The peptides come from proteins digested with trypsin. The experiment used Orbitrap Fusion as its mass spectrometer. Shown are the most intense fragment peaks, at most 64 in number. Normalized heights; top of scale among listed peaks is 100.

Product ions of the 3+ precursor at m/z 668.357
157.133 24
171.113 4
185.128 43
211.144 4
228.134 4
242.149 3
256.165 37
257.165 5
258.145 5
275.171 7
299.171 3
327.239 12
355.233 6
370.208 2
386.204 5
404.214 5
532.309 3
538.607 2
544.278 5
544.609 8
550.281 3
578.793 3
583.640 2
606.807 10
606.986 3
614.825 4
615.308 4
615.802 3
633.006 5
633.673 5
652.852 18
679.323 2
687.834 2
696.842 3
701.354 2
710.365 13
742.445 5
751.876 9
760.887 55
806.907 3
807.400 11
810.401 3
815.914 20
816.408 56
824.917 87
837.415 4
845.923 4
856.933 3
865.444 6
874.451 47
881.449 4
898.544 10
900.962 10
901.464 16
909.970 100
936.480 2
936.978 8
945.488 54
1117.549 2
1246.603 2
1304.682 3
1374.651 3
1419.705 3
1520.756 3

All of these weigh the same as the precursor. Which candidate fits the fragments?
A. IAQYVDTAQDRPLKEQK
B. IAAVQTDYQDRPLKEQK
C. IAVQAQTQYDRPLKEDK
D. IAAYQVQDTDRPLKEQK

Option B, IAAVQTDYQDRPLKEQK. Matched b and y ions: 8 for A, 17 for B, 5 for C and 10 for D.

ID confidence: 99%
Annotation: 275.17 is y2+, 404.21 is y3+, 532.31 is y4+, 742.45 is y6+, 898.54 is y7+, 1304.68 is y10+, 652.85 is y10++, 710.37 is y11++, 1520.76 is y12+, 760.89 is y12++, 824.92 is y13++, 874.45 is y14++, 909.97 is y15++, 606.99 is y15+++, 945.49 is y16++, 185.13 is b2+, 256.17 is b3+, 355.23 is b4+, 258.15 is y2-NH3+, 386.20 is y3-H2O+, 701.35 is y11-H2O++, 751.88 is y12-H2O++, 815.91 is y13-H2O++, 816.41 is y13-NH3++, 865.44 is y14-H2O++, 900.96 is y15-H2O++, 901.46 is y15-NH3++, 936.48 is y16-H2O++, 936.98 is y16-NH3++, 157.13 is a2+, 327.24 is a4+, 171.11 is internal-AV, 211.14 is internal-PL, 228.13 is internal-VQ, 242.15 is internal-AAV, 299.17 is internal-AVQ, 370.21 is internal-AAVQ